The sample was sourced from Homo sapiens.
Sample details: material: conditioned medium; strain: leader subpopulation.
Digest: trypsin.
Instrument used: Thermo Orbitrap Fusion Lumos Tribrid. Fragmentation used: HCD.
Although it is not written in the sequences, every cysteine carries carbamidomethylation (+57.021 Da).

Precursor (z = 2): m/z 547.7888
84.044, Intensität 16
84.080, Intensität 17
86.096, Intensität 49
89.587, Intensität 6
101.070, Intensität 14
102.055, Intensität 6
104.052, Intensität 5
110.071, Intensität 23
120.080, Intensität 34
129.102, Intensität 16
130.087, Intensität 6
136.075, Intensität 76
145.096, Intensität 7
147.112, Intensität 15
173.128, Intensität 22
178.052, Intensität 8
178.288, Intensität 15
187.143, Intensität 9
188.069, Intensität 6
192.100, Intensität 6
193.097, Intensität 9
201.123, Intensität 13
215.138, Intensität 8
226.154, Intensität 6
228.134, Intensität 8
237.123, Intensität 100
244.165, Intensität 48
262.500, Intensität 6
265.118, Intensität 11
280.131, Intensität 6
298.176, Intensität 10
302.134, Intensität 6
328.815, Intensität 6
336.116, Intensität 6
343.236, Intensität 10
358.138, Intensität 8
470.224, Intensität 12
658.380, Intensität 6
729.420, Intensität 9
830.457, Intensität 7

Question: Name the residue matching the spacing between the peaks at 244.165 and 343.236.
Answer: The gap comes to 99.071. The residue that fits is valine (V), residue mass 99.068.

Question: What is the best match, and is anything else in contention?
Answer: TYTAEVSVPK
Assignment confidence: almost certain
Other contenders: none

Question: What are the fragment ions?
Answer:
- 237.123: a2
- 136.075: imm Y
- 244.165: y2
- 84.080: imm K-NH3
- 129.102: y1-H2O
- 84.044: imm E-H2O
- 147.112: y1
- 265.118: b2
- 343.236: y3
- 729.420: y7
- 830.457: y8
- 226.154: y2-H2O
- 130.087: y1-NH3
- 658.380: y6
- 102.055: imm E
- 302.134: int. TAE

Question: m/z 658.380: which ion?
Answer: m/z 658.380 is due to y6, that is, the last 6 residues (EVSVPK), charge 1+.

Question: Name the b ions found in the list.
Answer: b2.